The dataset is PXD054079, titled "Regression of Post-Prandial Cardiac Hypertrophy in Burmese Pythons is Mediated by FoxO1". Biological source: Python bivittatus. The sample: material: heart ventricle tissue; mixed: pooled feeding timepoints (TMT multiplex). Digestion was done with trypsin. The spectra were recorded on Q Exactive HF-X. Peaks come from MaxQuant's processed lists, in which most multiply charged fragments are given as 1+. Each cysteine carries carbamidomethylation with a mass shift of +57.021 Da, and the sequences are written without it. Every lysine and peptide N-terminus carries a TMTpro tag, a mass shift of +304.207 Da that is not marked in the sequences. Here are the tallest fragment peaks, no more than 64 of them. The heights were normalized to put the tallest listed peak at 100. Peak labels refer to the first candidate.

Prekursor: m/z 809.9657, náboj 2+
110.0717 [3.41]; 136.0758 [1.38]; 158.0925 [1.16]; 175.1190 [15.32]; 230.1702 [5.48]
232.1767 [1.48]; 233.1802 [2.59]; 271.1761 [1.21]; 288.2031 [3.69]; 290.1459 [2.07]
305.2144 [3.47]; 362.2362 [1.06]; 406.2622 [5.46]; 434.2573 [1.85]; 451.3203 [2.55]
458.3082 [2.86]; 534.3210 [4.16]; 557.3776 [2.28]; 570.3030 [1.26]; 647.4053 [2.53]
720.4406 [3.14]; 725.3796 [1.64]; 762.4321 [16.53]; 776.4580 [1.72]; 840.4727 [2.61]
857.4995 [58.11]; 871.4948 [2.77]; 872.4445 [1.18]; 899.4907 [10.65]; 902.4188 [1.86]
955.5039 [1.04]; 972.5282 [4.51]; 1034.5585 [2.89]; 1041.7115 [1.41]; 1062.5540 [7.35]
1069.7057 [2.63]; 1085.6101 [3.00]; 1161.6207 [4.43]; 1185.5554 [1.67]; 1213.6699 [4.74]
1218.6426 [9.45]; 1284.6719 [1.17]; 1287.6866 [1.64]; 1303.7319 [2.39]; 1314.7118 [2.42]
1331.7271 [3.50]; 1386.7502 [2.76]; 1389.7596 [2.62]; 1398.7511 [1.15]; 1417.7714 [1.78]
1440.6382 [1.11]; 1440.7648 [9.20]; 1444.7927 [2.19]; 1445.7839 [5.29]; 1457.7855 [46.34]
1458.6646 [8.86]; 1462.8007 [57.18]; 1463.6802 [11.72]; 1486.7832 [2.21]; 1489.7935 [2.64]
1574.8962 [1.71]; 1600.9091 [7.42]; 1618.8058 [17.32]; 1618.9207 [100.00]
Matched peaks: 110.07 is imm(H); 136.08 is imm(Y); 158.09 is y(1)-NH3; 175.12 is y(1); 271.18 is y(2)-NH3; 288.20 is y(2); 305.21 is whole tag; 406.26 is b(1); 458.31 is y(4); 534.32 is b(2); 557.38 is y(5); 647.41 is b(3); 720.44 is y(6); 762.43 is b(4); 840.47 is y(7)-NH3; 857.50 is y(7); 871.49 is a(5); 899.49 is b(5); 955.50 is y(8)-NH3; 972.53 is y(8); 1034.56 is a(6); 1062.55 is b(6); 1085.61 is y(9); 1161.62 is b(7); 1213.67 is y(10); 1218.64 is b(8); 1303.73 is a(9); 1314.71 is b(9)-NH3; 1331.73 is b(9); 1618.92 is p
Top hit: TQIDHYVGIIR, high, 99%
Modifications: only the fixed ones
Monoisotopic mass: 1617.9163 Da
Mass error: +0.3 ppm
Share of listed intensity explained: 57%
Bond coverage: 10 of 10
Source protein: Reticulon (RTN3, A0A9F5J055)
Neutral mass: 1617.917 Da
Order not shown by the fragments: none